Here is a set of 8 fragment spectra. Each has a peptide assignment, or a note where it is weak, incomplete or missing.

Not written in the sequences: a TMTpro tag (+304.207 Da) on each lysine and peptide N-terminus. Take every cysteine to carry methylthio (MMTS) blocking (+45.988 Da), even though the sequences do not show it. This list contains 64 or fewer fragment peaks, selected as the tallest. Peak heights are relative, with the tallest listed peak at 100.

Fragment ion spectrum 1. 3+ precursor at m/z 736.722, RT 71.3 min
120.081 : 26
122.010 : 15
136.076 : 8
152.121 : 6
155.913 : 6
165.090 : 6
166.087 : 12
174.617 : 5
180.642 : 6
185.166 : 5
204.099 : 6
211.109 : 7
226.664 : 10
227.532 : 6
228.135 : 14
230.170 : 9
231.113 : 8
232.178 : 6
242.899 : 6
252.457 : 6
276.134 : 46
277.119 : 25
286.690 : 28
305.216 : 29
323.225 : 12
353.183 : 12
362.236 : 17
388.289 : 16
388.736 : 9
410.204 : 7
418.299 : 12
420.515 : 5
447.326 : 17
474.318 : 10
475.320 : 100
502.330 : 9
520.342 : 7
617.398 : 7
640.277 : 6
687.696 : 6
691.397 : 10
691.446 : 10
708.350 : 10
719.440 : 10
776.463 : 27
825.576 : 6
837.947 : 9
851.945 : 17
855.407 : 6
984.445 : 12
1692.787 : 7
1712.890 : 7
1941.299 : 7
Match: GLPFGCSKEEIVQF
How sure: 0.90
Lower-ranked matches: none
Cleavages seen: 6 of 13
Annotation:
  120.081 imm F
  166.087 y1
  276.134 y2-18
  277.119 y2-17
  305.216 tag ion
  362.236 b1
  447.326 a2
  475.320 b2
  691.397 int. KEE
  691.446 a4
  708.350 y9-17^2
  719.440 b4
  776.463 b5
  851.945 b10^2

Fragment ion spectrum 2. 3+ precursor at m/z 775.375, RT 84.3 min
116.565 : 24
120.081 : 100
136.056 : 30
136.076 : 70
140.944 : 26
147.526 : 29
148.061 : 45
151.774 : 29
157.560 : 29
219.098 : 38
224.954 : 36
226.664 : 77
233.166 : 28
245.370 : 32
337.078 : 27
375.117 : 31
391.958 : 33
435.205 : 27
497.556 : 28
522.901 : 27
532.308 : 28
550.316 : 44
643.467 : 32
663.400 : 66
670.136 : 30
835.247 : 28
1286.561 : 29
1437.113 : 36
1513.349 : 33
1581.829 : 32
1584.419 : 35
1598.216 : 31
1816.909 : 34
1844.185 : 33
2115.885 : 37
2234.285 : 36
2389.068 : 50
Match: SGTIFDNFLITNDEAYAE
How sure: 0.60
Lower-ranked matches: something else (confidence 0.40)
Annotation:
  120.081 imm F
  136.076 imm Y
  148.061 y1
  219.098 y2
  532.308 b3-18
  550.316 b3
  663.400 b4

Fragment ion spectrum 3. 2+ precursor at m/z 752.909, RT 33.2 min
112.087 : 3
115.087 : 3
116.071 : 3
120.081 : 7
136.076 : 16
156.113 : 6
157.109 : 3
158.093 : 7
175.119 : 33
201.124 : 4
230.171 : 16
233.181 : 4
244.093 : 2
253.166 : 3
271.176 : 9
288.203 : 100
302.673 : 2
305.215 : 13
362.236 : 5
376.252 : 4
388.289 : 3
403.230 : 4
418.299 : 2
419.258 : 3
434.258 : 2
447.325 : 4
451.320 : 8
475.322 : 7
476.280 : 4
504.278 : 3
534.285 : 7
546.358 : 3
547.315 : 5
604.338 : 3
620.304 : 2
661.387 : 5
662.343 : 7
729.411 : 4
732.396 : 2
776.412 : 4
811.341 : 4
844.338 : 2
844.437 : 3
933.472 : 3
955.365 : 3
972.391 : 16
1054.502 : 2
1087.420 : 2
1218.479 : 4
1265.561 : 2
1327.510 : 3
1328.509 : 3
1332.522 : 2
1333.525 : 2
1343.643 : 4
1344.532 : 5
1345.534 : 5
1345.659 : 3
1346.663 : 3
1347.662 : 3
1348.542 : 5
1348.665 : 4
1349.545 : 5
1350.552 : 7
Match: GIADDYDK
How sure: 0.80
Lower-ranked matches: something else (confidence 0.20)
Annotation:
  136.076 imm Y
  305.215 tag ion
  362.236 b1
  447.325 a2
  451.320 y1
  475.322 b2
  546.358 b3
  661.387 b4
  729.411 y3
  776.412 b5
  844.437 y4
  1054.502 b7

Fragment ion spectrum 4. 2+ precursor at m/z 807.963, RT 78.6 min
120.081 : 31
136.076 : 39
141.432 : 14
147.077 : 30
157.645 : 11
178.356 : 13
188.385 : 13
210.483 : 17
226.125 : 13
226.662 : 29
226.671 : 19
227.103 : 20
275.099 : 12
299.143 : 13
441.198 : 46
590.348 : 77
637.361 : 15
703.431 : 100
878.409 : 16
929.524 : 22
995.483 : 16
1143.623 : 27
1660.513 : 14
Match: GLDIPEVDLVIQ
How sure: 0.90
Lower-ranked matches: none
Cleavages seen: 5 of 11
Annotation:
  147.077 y1
  227.103 int. PE
  441.198 int. PEVD
  590.348 b3
  703.431 b4
  929.524 b6
  1143.623 b8

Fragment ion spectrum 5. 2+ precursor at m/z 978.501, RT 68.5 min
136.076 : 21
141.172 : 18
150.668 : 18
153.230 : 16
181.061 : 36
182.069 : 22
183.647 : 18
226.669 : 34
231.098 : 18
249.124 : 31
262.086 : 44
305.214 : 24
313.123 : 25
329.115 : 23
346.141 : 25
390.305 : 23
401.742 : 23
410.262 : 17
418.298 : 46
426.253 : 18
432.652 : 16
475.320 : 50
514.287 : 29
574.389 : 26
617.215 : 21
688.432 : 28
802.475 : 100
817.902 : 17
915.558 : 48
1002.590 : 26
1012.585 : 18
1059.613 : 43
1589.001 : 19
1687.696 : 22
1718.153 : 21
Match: LGVNNISGIEEVNM[+15.9949]F
How sure: 0.99
Lower-ranked matches: none
Cleavages seen: 9 of 14; From protein: Transcription factor BTF3 (BTF3, P20290); Protein's organism: Homo sapiens
Annotation:
  249.124 y2-64
  262.086 int. NM[+15.9949]
  305.214 tag ion
  313.123 y2
  390.305 a1
  418.298 b1
  475.320 b2
  574.389 b3
  688.432 b4
  802.475 b5
  915.558 b6
  1002.590 b7
  1059.613 b8

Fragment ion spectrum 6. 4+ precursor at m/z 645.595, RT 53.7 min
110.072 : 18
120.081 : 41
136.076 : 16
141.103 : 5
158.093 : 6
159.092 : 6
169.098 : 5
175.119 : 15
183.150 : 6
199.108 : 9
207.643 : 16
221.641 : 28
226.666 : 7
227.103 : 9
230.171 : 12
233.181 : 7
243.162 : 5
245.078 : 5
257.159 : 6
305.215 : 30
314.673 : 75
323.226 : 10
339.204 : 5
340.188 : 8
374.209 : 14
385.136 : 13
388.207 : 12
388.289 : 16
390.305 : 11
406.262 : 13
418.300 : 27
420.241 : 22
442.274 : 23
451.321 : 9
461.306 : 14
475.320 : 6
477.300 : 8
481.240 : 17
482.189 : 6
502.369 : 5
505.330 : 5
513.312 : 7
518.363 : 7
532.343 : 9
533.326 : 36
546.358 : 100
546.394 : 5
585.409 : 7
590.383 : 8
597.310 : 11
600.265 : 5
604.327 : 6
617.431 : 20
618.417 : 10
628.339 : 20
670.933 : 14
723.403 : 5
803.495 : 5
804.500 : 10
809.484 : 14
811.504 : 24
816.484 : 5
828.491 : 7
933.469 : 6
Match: HADFADECPKPELLAIR
How sure: 0.99
Lower-ranked matches: none
Cleavages seen: 10 of 16; From protein: Ran-specific GTPase-activating protein (RANBP1, P43487); Protein's organism: Homo sapiens
Annotation:
  110.072 imm H
  120.081 imm F
  158.093 y1-17
  175.119 y1
  221.641 b1^2
  257.159 b2^2
  305.215 tag ion
  314.673 b3^2
  340.188 int. PEL
  388.207 b4^2
  442.274 b1
  481.240 b6^2
  513.312 b2
  585.409 y5
  628.339 b3
  670.933 y9^2
  811.504 y7
  933.469 b11^2

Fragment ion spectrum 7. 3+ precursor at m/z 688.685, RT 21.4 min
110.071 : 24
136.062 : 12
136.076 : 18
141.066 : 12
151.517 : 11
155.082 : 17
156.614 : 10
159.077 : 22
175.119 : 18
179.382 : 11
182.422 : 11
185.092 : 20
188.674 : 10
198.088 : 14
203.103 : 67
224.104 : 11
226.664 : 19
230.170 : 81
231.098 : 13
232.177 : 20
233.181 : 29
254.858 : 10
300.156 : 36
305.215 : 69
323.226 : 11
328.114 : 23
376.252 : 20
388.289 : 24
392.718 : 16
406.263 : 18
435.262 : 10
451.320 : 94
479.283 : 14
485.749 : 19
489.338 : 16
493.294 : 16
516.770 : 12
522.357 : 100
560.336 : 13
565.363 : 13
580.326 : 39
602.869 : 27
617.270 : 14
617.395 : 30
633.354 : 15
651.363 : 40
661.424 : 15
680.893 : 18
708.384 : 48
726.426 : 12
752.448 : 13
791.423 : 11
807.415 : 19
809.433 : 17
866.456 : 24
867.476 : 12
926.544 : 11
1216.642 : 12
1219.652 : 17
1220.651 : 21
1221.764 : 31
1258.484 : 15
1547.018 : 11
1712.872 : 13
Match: TSSAGTGTTEDTEAK
How sure: 0.99
Lower-ranked matches: none
Cleavages seen: 11 of 14; From protein: SAP domain-containing ribonucleoprotein (SARNP, P82979); Protein's organism: Homo sapiens
Annotation:
  305.215 tag ion
  406.263 b1
  451.320 y1
  493.294 b2
  522.357 y2
  580.326 b3
  633.354 b4-18
  651.363 b4
  708.384 b5
  752.448 y4
  791.423 b6-18
  809.433 b6
  866.456 b7
  867.476 y5

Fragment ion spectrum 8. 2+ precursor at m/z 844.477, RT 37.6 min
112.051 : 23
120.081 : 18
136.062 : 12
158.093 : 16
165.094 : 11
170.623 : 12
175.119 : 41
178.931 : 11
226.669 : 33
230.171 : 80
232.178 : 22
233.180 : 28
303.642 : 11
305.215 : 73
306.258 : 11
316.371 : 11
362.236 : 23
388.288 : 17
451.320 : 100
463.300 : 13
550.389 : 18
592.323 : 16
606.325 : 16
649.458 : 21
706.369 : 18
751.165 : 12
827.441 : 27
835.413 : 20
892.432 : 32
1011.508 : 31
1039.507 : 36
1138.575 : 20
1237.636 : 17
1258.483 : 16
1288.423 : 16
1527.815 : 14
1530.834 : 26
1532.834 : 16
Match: GTEGGEGFVVK
How sure: 0.99
Lower-ranked matches: none
Cleavages seen: 8 of 10; From protein: Heterogeneous nuclear ribonucleoprotein H (HNRNPH1, P31943); Protein's organism: Homo sapiens
Annotation:
  120.081 imm F
  305.215 tag ion
  362.236 b1
  451.320 y1
  550.389 y2
  592.323 b3
  649.458 y3
  706.369 b5
  835.413 b6
  892.432 b7
  1011.508 a8
  1039.507 b8
  1138.575 b9
  1237.636 b10

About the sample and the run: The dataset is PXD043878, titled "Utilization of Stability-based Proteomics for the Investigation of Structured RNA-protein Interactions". The sample was sourced from Homo sapiens. Recorded for this sample: strain: LNCaP; material: nuclear lysate. Enzymatic digestion was performed using trypsin. Which instrument and fragmentation? Orbitrap Exploris 480 and HCD.